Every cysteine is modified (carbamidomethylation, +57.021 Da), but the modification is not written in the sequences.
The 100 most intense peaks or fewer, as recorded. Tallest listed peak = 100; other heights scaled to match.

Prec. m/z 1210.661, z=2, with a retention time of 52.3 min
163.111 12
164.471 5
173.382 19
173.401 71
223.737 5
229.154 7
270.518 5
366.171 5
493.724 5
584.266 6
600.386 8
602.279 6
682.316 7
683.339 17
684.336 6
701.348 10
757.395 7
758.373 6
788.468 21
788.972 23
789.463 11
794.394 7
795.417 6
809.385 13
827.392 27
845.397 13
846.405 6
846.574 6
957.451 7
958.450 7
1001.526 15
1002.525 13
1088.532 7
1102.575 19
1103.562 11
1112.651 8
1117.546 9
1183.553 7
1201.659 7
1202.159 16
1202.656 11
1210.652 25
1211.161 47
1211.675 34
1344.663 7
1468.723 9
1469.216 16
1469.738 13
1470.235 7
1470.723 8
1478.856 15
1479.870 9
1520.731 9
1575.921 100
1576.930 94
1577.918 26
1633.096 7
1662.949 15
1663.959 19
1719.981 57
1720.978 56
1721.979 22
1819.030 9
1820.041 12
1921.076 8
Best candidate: GVGESATVGSPPAVVNAVLDALQIR
Certainty: 90%
Modified residues: none
Formula: C105H178N30O35
Backbone bonds with an ion: 7 of 24
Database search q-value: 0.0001
Protein match: Carbon monoxide dehydrogenase large chain (cutL2, A0A0D8FV27)
Residues: 756-780
Taxon: Ferrimicrobium acidiphilum
Neutral mass: 2419.307 Da
Order taken from the database: G1-T7, P12-V15, N16-D20, A21-R25
Matched peaks: y15 = 1575.921 | y15 isotope = 1576.930 | y17 = 1719.981 | y17 isotope = 1720.978 | b10-H2O = 827.392 | y15++ isotope = 788.972 | y17 2nd isotope = 1721.979 | y15++ = 788.468 | y16 isotope = 1663.959 | b8-H2O = 683.339 | precursor-NH3++ = 1202.159 | y16 = 1662.949 | y14 = 1478.856 | b10 = 845.397 | y18 isotope = 1820.041 | precursor-NH3++ isotope = 1202.656 | b8 = 701.348 | y14 isotope = 1479.870 | y18 = 1819.030 | y5 = 600.386 | y10 = 1112.651 | precursor-H2O++ = 1201.659 | b9 = 758.373 | b7-H2O = 584.266 | b7 = 602.279 | b10 isotope = 846.405

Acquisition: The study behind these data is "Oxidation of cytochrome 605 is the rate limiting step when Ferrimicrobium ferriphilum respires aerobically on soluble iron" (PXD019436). The sample was obtained from Ferrimicrobium acidiphilum DSM 19497. Sample details: run type: fraction series; strain: DSM 19497; material: cells; fraction: basic reverse phase fraction 06. Digest: trypsin. Data were collected with HCD fragmentation on Orbitrap Fusion.